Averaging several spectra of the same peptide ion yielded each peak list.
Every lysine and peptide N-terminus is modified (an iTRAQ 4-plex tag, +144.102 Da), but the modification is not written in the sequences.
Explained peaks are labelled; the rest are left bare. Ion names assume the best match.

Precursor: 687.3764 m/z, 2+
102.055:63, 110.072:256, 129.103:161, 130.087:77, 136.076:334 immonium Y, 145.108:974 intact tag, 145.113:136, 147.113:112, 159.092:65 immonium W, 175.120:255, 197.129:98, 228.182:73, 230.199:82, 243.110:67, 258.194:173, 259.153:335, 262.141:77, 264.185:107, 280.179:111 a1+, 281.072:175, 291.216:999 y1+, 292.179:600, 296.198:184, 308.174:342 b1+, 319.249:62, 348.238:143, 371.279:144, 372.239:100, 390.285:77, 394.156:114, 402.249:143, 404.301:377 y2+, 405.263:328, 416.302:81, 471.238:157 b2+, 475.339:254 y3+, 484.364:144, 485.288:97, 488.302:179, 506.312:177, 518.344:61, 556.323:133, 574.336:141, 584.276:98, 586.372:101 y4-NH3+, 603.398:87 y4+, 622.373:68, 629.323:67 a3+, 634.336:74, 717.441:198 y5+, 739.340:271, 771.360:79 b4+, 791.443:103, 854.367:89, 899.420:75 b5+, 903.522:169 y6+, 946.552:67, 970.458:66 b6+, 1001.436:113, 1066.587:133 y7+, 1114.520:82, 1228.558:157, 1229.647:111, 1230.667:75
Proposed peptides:
#1 YYWNQALK (confident, 99%)
Molecular formula: C61[13C]6H96N14[15N]2O15 | Calculated mass: 1372.7383 Da | Backbone bonds with an ion: 7 of 7

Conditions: Derived from Plasmodium falciparum. How were the ions fragmented? By HCD.